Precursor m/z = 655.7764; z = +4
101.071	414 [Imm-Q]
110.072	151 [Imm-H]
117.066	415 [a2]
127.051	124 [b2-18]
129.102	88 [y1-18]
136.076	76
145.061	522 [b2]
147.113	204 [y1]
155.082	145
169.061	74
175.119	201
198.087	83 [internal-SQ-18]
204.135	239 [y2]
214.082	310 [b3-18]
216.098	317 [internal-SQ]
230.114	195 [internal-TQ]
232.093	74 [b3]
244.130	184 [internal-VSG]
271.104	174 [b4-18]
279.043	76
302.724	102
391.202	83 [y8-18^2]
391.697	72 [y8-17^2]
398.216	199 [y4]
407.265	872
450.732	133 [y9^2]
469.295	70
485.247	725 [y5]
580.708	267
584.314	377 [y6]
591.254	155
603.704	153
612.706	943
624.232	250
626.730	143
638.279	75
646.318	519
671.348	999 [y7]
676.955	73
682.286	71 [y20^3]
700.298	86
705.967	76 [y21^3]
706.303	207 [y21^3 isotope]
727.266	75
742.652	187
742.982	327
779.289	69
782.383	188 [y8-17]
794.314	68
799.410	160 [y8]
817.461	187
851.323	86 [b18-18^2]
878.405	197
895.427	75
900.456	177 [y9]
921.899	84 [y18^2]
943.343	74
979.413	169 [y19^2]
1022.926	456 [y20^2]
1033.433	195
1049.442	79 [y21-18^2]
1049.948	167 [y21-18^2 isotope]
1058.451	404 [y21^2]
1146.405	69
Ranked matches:
1. GSSGSQASDSEGHSENSDTQSVSGHGK isolated at M+1 - 0.90
Modifications: none | Molecular formula: C99H155N35O49 | Matched intensity: 59% | Bonds covered: 14 of 26 | Protein's organism: Homo sapiens | Residues the ladder does not order: G1-S2, G4-Q6, S10-D18, G24-H25

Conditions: Taxon: Homo sapiens. Sample details: material: saliva; clinical group: healthy; fraction: 7. Cleaved with trypsin. Fragmentation by HCD.